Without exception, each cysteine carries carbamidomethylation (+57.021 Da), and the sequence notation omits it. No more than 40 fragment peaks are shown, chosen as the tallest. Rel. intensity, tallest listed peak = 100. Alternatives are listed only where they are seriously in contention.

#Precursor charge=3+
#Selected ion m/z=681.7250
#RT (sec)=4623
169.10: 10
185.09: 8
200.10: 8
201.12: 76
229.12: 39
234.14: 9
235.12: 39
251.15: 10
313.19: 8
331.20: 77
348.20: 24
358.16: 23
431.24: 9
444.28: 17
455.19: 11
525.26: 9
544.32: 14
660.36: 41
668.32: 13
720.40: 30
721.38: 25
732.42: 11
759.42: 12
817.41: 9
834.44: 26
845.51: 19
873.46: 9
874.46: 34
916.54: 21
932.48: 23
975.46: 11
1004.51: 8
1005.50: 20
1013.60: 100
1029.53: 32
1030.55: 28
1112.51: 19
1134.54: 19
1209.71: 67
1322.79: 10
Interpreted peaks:
  732.42 y6
  845.51 y7 +L
  916.54 y8 +A
  1013.60 y9 +P
  1209.71 y11 +PV
  1322.79 y12 +L
  834.44 b8
  1030.55 b10 +PV
  720.40 b14++
  817.41 b8-NH3
  313.19 int AQL
  348.20 int LPH
  525.26 int PALQD
  544.32 int PHLPV
Match: SSAQLPHLPVPALQDTLKK
Confidence: 90%
PTMs: none
Molecular formula: C92H155N25O27
Calculated monoisotopic mass: 2042.1524 Da
Mass error: +0.4 ppm
Matched intensity: 38%
Cleavages seen: 7 of 18
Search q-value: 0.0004
Measured neutral mass: 2042.153 Da
Stretches of unproven order: S1-H7, P9-V10, D15-K19

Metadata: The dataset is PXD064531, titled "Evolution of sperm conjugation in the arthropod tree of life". Experimental condition: organism: Cuerna striata; material: spermatostyles (pooled from several males); extract: SDS-PAGE gel slice, in-gel tryptic digest; fraction: gel slice 2. Proteins were subjected to digestion with trypsin. What were the spectra measured on? Orbitrap Fusion Lumos.